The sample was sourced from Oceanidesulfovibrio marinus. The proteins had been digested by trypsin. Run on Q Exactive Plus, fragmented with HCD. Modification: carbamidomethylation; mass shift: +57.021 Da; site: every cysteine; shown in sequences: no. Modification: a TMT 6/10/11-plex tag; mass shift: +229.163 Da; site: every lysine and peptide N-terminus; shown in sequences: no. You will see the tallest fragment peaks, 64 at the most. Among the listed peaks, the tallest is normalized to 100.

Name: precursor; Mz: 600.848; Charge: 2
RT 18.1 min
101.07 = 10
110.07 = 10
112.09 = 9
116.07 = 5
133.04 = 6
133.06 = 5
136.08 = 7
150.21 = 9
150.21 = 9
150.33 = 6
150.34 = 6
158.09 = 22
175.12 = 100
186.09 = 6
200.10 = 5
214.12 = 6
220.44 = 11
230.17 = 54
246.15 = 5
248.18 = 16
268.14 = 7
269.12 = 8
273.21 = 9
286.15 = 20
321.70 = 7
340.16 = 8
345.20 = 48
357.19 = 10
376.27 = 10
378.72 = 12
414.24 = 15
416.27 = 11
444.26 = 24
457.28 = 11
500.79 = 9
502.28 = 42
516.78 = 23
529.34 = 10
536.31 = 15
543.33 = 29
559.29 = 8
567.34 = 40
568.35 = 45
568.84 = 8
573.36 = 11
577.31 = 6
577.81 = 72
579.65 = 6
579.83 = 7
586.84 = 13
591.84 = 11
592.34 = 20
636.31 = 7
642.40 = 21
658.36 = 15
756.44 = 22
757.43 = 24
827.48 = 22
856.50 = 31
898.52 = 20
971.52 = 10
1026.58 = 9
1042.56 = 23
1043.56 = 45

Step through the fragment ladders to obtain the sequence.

The precursor ion (m/z 600.848, charge 2+) has a neutral mass of 1199.681 Da.

The y-ion series, read from the C-terminus, with a start of 19.018 (water plus a proton):
y1 175.12: +156.10 = R
y 559.29: +384.17 = unidentified residues
y 658.36: +99.07 = V
y 757.43: +99.07 = V
y 856.50: +99.07 = V
From the last y ion up to MH+: 344.19 = D with the terminal +229.16

b series read N-terminus first; origin at a proton (1.007):
b1 345.20: +344.19 = D with the terminal +229.16
b2 444.26: +99.06 = V
b3 543.33: +99.07 = V
b4 642.40: +99.07 = V
b5 756.44: +114.04 = N
b6 827.48: +71.04 = A
b7 898.52: +71.04 = A
b8 1026.58: +128.06 = Q
Last b ion to MH+ minus water: 156.10 = R

The assignment is DVVVNAAQR, and calculation gives its mass as 1199.683 Da.

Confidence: near certain
Peaks accounted for: y1 = 175.12 | tag ion = 230.17 | b1 = 345.20 | y8 = 856.50 | b3 = 543.33 | y7 = 757.43 | b2 = 444.26 | b5 = 756.44 | b6 = 827.48 | y1-NH3 = 158.09 | b4 = 642.40 | b7 = 898.52 | precursor-NH3 2+ = 592.34 | y2-NH3 = 286.15 | y6 = 658.36 | precursor-H2O 2+ = 591.84 | a2 = 416.27 | y3-NH3 = 357.19 | imm(Q) = 101.07 | b8 = 1026.58 | imm(R-NH3) = 112.09 | y5 = 559.29 | int. NA = 186.09 | int. VN = 214.12 | int. AQ = 200.10